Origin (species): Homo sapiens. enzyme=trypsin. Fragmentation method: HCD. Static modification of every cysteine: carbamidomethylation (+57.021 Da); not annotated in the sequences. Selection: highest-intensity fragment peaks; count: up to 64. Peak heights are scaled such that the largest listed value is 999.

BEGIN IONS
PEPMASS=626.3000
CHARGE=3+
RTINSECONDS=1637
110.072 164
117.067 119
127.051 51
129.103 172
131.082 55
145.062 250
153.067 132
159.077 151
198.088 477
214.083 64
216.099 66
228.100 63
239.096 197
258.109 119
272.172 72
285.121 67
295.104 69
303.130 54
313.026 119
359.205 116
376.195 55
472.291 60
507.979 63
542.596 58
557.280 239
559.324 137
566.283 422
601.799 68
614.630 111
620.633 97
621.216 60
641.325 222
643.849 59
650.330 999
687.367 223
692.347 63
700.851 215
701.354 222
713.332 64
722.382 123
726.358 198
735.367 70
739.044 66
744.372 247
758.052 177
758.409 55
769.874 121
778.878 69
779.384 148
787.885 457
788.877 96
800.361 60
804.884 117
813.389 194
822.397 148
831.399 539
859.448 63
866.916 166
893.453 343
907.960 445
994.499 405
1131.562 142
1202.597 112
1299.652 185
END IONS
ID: GSASSSTPAHTGNYSLSPR, probability 0.99
Mods: none | Monoisotopic mass: 1875.8711 Da | Error: +3.8 ppm | Share of listed intensity explained: 70% | Source protein: GREB1-like protein (GREB1L, Q9C091) | Taxon: Homo sapiens | Order not shown by the fragments: G1-S2, G12-N13, P18-R19
Labelled peaks: 272.172 y2; 359.205 y3; 472.291 y4; 559.324 y5; 722.382 y6; 893.453 y8; 994.499 y9; 1131.562 y10; 566.283 y10++; 1202.597 y11; 601.799 y11++; 1299.652 y12; 650.330 y12++; 700.851 y13++; 744.372 y14++; 787.885 y15++; 831.399 y16++; 866.916 y17++; 145.062 b2; 216.099 b3; 303.130 b4; 557.280 y10-H2O++; 641.325 y12-H2O++; 692.347 y13-NH3++; 735.367 y14-H2O++; 778.878 y15-H2O++; 779.384 y15-NH3++; 822.397 y16-H2O++; 127.051 b2-H2O; 198.088 b3-H2O; 285.121 b4-H2O; 117.067 a2; 620.633 parent-NH3+++; 131.082 int. SA-CO; 159.077 int. SA; 110.072 immonium H; 701.354 y13++ M+1